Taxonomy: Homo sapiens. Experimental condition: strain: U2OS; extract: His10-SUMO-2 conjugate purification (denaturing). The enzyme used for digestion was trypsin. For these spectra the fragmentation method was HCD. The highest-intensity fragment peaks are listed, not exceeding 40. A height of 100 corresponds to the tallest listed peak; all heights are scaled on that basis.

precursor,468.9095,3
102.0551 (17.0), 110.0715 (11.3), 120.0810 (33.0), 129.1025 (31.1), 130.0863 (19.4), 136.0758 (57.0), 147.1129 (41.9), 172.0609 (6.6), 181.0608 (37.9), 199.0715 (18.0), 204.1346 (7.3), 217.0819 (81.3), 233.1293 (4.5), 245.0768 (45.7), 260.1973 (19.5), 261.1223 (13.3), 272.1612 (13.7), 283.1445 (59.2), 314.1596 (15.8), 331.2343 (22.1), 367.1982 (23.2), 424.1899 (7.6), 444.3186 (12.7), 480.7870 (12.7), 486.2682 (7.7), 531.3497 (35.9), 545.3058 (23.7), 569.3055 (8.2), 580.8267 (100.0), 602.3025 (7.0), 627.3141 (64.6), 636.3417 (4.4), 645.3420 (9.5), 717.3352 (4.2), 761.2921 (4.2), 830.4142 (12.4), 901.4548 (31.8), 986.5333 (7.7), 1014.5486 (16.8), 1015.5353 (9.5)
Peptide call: DEAERC[+57.0215]ISIALK - high
Molecular formula: C58H101N17O21S
Matched intensity: 52%
Backbone bonds with an ion: 10 of 11
Source protein: DnaJ homolog subfamily B member 12 (DNAJB12, Q9NXW2)
Neutral mass: 1403.707 Da
Residues whose order the peaks leave open: R5-C6
Peak annotations:
580.8267,y10++
217.0819,a2
245.0768,b2
147.1129,y1
531.3497,y5
129.1025,y1-H2O
545.3058,y9++
331.2343,y3
260.1973,y2
130.0863,y1-NH3
102.0551,imm E
272.1612,internal SIA
444.3186,y4
480.7870,y8++
645.3420,y11++
636.3417,y11-H2O++
761.2921,b6